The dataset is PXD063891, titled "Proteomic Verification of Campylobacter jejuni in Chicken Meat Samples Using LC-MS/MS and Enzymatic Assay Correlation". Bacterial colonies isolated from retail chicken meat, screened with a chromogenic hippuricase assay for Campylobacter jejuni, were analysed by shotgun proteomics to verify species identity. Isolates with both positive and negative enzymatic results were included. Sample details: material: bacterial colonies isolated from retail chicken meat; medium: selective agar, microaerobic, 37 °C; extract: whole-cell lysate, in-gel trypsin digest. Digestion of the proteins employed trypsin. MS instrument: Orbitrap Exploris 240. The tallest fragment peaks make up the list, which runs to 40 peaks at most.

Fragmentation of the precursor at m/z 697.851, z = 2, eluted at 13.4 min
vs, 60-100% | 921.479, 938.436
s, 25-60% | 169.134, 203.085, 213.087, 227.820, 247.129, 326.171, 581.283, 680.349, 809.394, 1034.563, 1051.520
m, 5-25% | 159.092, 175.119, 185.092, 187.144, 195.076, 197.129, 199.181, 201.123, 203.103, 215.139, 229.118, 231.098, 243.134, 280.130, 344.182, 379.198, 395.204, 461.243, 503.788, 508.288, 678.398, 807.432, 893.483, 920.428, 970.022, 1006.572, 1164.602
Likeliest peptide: ETLLEEVWGYR
Chance of being right: 99%
Modified residues: none; Calculated mass: 1393.6878 Da; Backbone bonds with an ion: 8 of 10; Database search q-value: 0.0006
Fragment ions: 175.119: y1 +R, 395.204: y3 +GY, 581.283: y4 +W, 680.349: y5 +V, 809.394: y6 +E, 938.436: y7 +E, 1051.520: y8 +L, 1164.602: y9 +L, 231.098: b2 +ET, 344.182: b3 +L, 920.428: y7-H2O, 213.087: b2-H2O, 326.171: b3-H2O, 203.103: a2, 187.144: int TL-CO, 197.129: int TL-H2O, 201.123: int EV-CO, 215.139: int TL, 229.118: int EV, 243.134: int LE, 159.092: immonium W